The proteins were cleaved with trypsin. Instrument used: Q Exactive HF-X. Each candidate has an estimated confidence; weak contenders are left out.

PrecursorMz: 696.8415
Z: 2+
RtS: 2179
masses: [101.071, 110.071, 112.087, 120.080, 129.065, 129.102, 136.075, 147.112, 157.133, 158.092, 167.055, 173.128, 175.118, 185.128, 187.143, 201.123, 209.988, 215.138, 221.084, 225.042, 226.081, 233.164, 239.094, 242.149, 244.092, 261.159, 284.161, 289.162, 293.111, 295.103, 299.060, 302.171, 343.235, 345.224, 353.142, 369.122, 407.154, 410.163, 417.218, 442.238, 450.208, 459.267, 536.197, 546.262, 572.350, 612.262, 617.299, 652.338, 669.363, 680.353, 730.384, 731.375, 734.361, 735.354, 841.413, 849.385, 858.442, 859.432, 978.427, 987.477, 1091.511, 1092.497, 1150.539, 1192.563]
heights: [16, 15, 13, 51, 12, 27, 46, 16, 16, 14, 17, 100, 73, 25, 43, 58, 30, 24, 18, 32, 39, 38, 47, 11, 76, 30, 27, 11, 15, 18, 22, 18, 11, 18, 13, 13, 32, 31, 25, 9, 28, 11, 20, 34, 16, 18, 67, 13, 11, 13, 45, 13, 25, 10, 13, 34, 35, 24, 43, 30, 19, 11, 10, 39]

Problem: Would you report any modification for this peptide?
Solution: No modification to report.

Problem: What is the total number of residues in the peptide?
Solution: It contains 13 residues.

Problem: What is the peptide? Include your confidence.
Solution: TVTLEDNGIGMSR
Confidence: 99%

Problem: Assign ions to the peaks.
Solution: y1 +R (175.118) | y4 +GMS (450.208) | y7 +NGI (734.361) | y8 +D (849.385) | y9 +E (978.427) | y10 +L (1091.511) | y10(2+) (546.262) | y11 +T (1192.563) | b2 +TV (201.123) | b3 +T (302.171) | y1-NH3 (158.092) | b3-H2O (284.161) | a2 (173.128) | immonium R-NH3 (112.087)

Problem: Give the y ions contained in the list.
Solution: y1, y4, y7, y8, y9, y10 and y11.

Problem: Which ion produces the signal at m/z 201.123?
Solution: What appears at m/z 201.123 is b2, namely the first 2 residues (TV), charge 1+.

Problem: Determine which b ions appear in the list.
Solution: b2 and b3.